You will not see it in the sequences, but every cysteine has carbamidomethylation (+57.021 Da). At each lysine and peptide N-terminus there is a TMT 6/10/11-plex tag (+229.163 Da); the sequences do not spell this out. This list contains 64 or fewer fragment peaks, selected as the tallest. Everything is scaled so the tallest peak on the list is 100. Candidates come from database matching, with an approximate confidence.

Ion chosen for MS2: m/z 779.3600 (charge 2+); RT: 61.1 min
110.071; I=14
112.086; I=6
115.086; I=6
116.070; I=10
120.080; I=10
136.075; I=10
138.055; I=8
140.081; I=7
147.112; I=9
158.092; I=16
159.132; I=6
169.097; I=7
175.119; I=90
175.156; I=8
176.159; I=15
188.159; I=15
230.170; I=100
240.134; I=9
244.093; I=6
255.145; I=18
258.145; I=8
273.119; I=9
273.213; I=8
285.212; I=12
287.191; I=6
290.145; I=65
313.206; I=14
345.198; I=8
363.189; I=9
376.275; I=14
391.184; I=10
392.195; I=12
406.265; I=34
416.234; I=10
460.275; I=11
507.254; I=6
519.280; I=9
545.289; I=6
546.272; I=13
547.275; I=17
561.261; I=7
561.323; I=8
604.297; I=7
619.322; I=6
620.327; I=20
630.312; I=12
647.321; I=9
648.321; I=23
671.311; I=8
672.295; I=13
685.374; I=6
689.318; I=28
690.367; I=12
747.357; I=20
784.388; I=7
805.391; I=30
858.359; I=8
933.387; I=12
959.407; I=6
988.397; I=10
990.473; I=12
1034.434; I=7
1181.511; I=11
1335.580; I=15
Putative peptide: M[Oxidation]FTEDQGVDDR (0.99)
PTMs: oxidation on M1 | Formula: C61[13C]4H101N16[15N]O25S | Monoisotopic mass: 1556.6980 Da | Precursor error: +4.8 ppm | Bonds covered: 7 of 10 | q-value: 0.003 | Protein match: Nuclear autoantigen Sp-100 (SP100, P23497) | Precursor neutral mass: 1556.705 Da | Order not shown by the fragments: E4-D5, G7-D9
What each peak is: whole tag 230.17, y_1 175.12, y_2 290.15, b_5-64 805.39, y_6 689.32, precursor-64^2 747.36, y_1-17 158.09, y_6-17 672.30, y_8 933.39, b_4-64 690.37, b_7-64 990.47, b_2-64 460.28, y_10 1181.51, immonium F 120.08, y_2-17 273.12, y_6-18 671.31, b_3-64 561.32, y_5 561.26, y_9 1034.43, immonium R-17 112.09

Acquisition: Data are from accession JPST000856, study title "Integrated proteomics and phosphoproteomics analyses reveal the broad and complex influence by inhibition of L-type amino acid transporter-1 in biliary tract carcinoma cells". The sample was taken from Homo sapiens. Recorded for this sample: strain: KKU-100; material: biliary tract cancer cells; extract: whole proteome. Digestion: trypsin. Instrument = Q Exactive.